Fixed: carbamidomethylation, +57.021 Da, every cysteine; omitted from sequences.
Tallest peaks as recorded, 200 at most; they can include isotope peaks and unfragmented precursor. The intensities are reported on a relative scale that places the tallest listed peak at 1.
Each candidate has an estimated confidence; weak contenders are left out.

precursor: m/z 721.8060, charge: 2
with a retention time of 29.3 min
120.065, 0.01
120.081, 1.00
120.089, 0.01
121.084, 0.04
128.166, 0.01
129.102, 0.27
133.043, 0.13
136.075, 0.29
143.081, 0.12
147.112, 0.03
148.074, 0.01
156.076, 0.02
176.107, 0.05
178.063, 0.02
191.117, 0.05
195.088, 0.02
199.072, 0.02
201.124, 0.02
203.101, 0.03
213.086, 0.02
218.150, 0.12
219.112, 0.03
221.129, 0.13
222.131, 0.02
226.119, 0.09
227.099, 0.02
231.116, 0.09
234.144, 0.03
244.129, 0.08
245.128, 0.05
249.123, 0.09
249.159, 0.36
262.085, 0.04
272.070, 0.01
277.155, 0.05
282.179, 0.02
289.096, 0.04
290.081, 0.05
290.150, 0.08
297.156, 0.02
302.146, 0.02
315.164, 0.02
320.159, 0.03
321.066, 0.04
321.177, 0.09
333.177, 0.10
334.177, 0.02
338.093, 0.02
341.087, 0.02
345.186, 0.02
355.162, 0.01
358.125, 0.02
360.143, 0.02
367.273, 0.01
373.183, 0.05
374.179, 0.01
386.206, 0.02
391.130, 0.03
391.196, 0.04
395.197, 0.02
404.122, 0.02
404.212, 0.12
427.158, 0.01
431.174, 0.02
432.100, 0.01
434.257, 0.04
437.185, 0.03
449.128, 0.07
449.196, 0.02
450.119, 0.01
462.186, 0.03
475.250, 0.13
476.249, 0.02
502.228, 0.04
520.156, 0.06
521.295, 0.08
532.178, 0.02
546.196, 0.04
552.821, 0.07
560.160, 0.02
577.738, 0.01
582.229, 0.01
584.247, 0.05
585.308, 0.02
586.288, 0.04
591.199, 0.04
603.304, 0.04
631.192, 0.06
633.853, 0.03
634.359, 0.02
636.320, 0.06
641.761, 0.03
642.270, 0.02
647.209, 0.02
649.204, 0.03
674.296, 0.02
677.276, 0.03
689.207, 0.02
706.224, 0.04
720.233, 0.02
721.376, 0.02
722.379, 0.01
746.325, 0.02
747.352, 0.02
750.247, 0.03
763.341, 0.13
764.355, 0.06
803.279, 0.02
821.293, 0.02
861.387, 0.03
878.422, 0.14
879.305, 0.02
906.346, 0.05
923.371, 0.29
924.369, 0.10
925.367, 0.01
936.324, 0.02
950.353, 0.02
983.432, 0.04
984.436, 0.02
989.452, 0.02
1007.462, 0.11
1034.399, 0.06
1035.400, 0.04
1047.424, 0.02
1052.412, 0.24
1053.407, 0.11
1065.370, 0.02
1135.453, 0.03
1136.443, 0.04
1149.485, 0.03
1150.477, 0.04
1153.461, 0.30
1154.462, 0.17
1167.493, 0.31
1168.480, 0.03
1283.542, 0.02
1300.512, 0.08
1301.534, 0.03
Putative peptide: AAFTECCQAADKA
Probability: 0.99
Mods: only the fixed ones
Monoisotopic mass: 1441.5966 Da
Species: Homo sapiens
Measured neutral mass: 1441.597 Da
Peptide ends: one end was not made by the enzyme
Peaks accounted for: Imm-F at 120.081 | Imm-F iso1 at 121.084 | Imm-C(cam) at 133.043 | b2 at 143.081 | internal AF-CO at 191.117 | y2-NH3 at 201.124 | y2 at 218.150 | internal AF at 219.112 | internal FT-CO at 221.129 | internal FT-CO iso1 at 222.131 | internal DK at 244.129 | internal FT at 249.123 | internal EC-CO at 262.085 | internal EC-H2O at 272.070 | internal CQ at 289.096 | internal EC at 290.081 | b3 at 290.150 | y3-H2O at 315.164 | internal AFT at 320.159 | internal CC at 321.066 | y3 at 333.177 | y3 iso1 at 334.177 | b4-H2O at 373.183 | y4-H2O at 386.206 | internal TEC at 391.130 | b4 at 391.196 | y4 at 404.212 | internal CCQ at 449.128 | y8++ at 462.186 | y5 at 475.250 | y5 iso1 at 476.249 | b5-H2O at 502.228 | y6-NH3 at 586.288 | y6 at 603.304 | y11-H2O++ at 641.761 | b12++ at 677.276 | y7 at 763.341 | y8-NH3 at 906.346 | y8 at 923.371 | y8 iso1 at 924.369 | y8 iso2 at 925.367 | b8-H2O at 950.353 | y9-H2O at 1034.399 | y9-H2O iso1 at 1035.400 | y9 at 1052.412 | y9 iso1 at 1053.407 | y10-H2O at 1135.453 | y10-NH3 at 1136.443 | y10 at 1153.461 | y10 iso1 at 1154.462 | y11 at 1300.512

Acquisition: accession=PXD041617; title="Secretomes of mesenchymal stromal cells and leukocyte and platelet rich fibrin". The sample was sourced from Homo sapiens. The peptides come from proteins digested with trypsin. MS instrument: LTQ Orbitrap Elite | fragmentation: HCD.